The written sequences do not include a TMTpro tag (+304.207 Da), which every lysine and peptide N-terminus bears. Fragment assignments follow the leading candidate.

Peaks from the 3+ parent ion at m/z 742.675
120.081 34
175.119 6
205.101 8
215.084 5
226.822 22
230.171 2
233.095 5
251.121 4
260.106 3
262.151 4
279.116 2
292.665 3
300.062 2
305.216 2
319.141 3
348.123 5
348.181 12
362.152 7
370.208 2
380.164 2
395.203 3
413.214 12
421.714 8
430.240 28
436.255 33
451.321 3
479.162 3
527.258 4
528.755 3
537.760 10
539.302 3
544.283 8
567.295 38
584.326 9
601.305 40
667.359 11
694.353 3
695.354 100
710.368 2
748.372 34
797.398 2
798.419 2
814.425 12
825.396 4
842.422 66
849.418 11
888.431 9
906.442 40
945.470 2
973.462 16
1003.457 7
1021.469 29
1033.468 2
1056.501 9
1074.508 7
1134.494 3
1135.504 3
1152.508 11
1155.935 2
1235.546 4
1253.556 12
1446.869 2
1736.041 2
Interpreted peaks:
| m/z | ion |
|---|---|
| 120.081 | imm. F |
| 175.119 | y1 |
| 205.101 | internal MT-CO |
| 215.084 | internal MT-H2O |
| 233.095 | internal MT |
| 251.121 | internal FM-CO |
| 260.106 | internal MQ |
| 262.151 | y2 |
| 279.116 | internal FM |
| 305.216 | intact tag |
| 319.141 | internal FGN |
| 348.123 | internal TMD |
| 362.152 | internal FMT-H2O |
| 380.164 | internal FMT |
| 413.214 | y4-NH3 |
| 430.240 | y4 |
| 436.255 | b1 |
| 479.162 | internal MTMD |
| 527.258 | y5-NH3 |
| 539.302 | a2 |
| 544.283 | y5 |
| 567.295 | b2 |
| 601.305 | y6 |
| 667.359 | a3 |
| 695.354 | b3 |
| 748.372 | y7 |
| 814.425 | a4 |
| 825.396 | b4-NH3 |
| 842.422 | b4 |
| 849.418 | y8 |
| 888.431 | y9-H2O |
| 906.442 | y9 |
| 945.470 | a5 |
| 973.462 | b5 |
| 1003.457 | y10-H2O |
| 1021.469 | y10 |
| 1056.501 | b6-H2O |
| 1074.508 | b6 |
| 1134.494 | y11-H2O |
| 1135.504 | y11-H2O 13C |
| 1152.508 | y11 |
| 1235.546 | y12-H2O |
| 1253.556 | y12 |
First choice: MMQFMTMDGTFGNPASR (firm)
Monoisotopic mass: 2225.0062 Da
Share of listed intensity explained: 87%
Bond coverage: 15 of 16
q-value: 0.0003
Observed mass: 2225.003 Da

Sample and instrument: Peptides were produced with trypsin as the protease. Note that the instrument was Orbitrap Fusion Lumos.